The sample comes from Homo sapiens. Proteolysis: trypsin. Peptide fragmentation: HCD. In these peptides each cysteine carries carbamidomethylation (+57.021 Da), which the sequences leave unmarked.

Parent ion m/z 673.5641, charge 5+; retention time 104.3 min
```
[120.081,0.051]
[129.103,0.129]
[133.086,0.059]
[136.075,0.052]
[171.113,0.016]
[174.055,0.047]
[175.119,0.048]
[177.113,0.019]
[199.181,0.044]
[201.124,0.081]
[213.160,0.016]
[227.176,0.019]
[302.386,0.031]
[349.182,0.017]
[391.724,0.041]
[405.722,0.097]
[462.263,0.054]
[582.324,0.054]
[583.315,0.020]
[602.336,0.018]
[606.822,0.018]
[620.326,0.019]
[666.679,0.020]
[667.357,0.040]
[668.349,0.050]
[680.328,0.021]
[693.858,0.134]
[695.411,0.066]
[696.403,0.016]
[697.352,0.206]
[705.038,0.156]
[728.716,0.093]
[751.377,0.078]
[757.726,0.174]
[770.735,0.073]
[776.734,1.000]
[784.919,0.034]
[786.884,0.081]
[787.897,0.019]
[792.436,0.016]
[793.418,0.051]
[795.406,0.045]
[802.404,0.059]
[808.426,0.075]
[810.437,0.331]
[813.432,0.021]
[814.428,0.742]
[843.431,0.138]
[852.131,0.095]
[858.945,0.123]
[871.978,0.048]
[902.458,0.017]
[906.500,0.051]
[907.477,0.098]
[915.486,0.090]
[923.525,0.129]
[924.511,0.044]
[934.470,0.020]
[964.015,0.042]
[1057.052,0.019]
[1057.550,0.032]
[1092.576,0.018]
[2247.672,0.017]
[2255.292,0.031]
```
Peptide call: DIKPENLLLGSAGELKIADFGWSVHAPSSRR (0.99)
Theoretical neutral mass: 3362.7735 Da
Error: +3.1 ppm
Explained intensity: 76%
Backbone bonds with an ion: 18 of 30
Precursor neutral mass: 3362.784 Da
Residues whose order the peaks leave open: D1-E5, G13-E14, G21-V24, H25-A26, P27-R30
Peak annotations:
mz,ion
120.08,Imm-F
171.11,internal LG
175.12,y1
199.18,internal LL-CO
201.12,a2
227.18,internal LL
349.18,b6²⁺
405.72,b7²⁺
462.26,b8²⁺
582.32,b11-NH3²⁺
583.32,b5
602.34,y5
620.33,y11²⁺
680.33,b6-NH3
693.86,y12²⁺
697.35,b6
705.04,y19³⁺
728.72,y20³⁺
751.38,y13²⁺
757.73,y21³⁺
776.73,y22³⁺
786.88,y14²⁺
793.42,b7-NH3
810.44,b7
814.43,y23³⁺
843.43,y15²⁺
852.13,b24³⁺
906.50,b8-NH3
907.48,y16²⁺
923.53,b8
964.02,y17²⁺
1057.05,y19²⁺
1057.55,y19²⁺ isotope
1092.58,y20²⁺